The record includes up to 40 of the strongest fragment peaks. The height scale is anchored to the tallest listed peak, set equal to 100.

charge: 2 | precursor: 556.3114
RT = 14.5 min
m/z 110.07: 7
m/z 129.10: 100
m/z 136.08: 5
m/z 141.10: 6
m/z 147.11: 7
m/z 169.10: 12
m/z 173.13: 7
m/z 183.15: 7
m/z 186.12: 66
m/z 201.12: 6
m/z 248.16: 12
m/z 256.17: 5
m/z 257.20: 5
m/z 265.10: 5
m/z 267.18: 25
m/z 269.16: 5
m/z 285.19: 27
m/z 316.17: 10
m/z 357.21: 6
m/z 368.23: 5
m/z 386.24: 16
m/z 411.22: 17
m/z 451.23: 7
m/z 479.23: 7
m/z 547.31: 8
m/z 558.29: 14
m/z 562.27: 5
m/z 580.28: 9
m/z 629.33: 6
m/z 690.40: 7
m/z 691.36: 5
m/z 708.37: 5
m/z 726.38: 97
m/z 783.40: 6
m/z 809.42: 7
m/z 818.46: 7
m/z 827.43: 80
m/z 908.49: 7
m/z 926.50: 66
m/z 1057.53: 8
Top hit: GKVTPAFYTK
Chance of being right: 99%
Chemical formula: C53H82N12O14
Monoisotopic mass: 1110.6073 Da
Precursor error: +0.8 ppm
Matched intensity: 88%
Bond coverage: 8 of 9
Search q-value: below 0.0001
Protein: Peptidase M16 domain protein (Amuc_0576, B2UPD6)
Interpreted peaks:
147.11: y1
248.16: y2
411.22: y3
558.29: y4
629.33: y5
726.38: y6
827.43: y7
926.50: y8
186.12: b2
285.19: b3
386.24: b4
129.10: y1-H2O
708.37: y6-H2O
809.42: y7-H2O
908.49: y8-H2O
169.10: b2-NH3
267.18: b3-H2O
368.23: b4-H2O
257.20: a3
547.31: precursor-H2O(2+)
173.13: internal VT-CO
201.12: internal VT
316.17: internal PAF
479.23: internal PAFY
580.28: internal PAFYT
136.08: Imm-Y

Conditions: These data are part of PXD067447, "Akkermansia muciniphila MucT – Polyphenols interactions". The sample comes from Akkermansia muciniphila ATCC BAA-835. Sample details: strain: MucT (ATCC BAA-835); material: cells; medium: basal medium; treatment: vehicle control; time: 12 h. The digestion used trypsin. Spectra were recorded on Orbitrap Exploris 480 using HCD fragmentation.